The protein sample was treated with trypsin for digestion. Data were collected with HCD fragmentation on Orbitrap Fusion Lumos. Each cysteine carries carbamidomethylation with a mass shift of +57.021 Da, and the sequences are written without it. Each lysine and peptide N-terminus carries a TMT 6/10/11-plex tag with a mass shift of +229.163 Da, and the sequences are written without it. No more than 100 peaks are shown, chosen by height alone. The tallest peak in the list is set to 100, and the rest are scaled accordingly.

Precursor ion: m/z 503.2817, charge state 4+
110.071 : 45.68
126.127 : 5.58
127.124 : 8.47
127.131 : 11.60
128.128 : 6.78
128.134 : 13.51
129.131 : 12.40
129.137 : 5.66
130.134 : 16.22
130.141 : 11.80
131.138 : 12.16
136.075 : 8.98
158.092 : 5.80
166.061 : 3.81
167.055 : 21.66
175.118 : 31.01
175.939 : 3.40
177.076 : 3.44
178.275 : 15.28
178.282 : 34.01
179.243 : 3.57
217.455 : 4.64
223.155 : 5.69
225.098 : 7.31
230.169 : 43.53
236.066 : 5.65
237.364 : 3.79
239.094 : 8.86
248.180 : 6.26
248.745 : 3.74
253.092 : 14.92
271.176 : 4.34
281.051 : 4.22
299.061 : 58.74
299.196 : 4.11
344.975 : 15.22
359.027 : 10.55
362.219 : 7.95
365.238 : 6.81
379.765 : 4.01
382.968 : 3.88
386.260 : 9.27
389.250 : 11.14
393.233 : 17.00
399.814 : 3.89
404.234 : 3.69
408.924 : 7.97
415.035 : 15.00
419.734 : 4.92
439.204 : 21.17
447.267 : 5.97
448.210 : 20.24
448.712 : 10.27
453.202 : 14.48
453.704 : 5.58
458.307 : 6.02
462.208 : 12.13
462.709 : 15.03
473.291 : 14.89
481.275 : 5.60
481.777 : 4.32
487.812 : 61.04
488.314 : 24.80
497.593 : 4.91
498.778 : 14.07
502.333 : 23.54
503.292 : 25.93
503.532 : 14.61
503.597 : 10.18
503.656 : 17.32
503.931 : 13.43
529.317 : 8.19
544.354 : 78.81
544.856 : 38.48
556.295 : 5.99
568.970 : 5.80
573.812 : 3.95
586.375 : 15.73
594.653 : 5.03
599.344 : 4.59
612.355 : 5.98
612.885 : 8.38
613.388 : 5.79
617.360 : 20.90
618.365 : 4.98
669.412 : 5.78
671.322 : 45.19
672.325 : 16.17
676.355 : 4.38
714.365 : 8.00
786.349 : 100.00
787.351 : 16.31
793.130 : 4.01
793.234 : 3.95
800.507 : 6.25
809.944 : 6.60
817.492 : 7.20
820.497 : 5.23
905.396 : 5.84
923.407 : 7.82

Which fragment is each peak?
imm(H) = 110.071, reporter = 126.127, reporter = 127.124, reporter = 127.131, reporter = 128.128, reporter = 128.134, reporter = 129.131, reporter = 129.137, reporter = 130.134, reporter = 130.141, reporter = 131.138, imm(Y) = 136.075, y1-NH3 = 158.092, y1 = 175.118, internal-DH-CO = 225.098, intact tag = 230.169, internal-DH = 253.092, y2-NH3 = 271.176, a1 = 365.238, y3 = 389.250, b1 = 393.233, y8+++ = 408.924, y9+++ = 447.267, b5-H2O++ = 453.202, b5-H2O++ isotope = 453.704, b5++ = 462.208, internal-KD = 473.291, y6++ = 487.812, y6++ isotope = 488.314, prec-H2O++++ = 498.778, y7++ = 544.354, y7++ isotope = 544.856, b2 = 556.295, internal-LKD = 586.375, y5-H2O = 599.344, y8++ = 612.885, y8++ isotope = 613.388, y5 = 617.360, y5 isotope = 618.365, b3 = 671.322, b3 isotope = 672.325, b4 = 786.349, b4 isotope = 787.351, b5-H2O = 905.396, b5 = 923.407

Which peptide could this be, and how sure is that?
YYDDHLKDLTLR
How sure: 0.99
Next best: -